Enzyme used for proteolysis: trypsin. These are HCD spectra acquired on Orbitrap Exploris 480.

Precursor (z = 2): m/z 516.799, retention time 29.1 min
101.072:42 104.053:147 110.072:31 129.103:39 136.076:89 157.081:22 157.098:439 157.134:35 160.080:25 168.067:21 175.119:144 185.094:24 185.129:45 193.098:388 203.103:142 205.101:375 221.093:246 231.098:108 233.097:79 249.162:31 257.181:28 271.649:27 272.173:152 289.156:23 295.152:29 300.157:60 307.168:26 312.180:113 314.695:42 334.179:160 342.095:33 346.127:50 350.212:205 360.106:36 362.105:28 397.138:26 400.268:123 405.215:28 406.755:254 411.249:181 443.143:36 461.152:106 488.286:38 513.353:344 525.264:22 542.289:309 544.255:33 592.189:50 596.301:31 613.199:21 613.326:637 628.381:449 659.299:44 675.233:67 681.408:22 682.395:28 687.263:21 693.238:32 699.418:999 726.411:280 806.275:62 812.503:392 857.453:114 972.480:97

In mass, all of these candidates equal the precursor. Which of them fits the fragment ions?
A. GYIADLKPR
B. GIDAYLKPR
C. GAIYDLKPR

A (GYIADLKPR). A count of matched b and y ions gives 15 for A, 6 for B and 9 for C.

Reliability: firm
Explained peaks: 175.119 -> y1; 272.173 -> y2; 400.268 -> y3; 513.353 -> y4; 257.181 -> y4++; 628.381 -> y5; 314.695 -> y5++; 699.418 -> y6; 350.212 -> y6++; 812.503 -> y7; 406.755 -> y7++; 488.286 -> y8++; 221.093 -> b2; 334.179 -> b3; 405.215 -> b4; 681.408 -> y6-H2O; 682.395 -> y6-NH3; 193.098 -> a2; 157.134 -> int IA-CO; 185.129 -> int IA; 300.157 -> int IAD; 136.076 -> imm. Y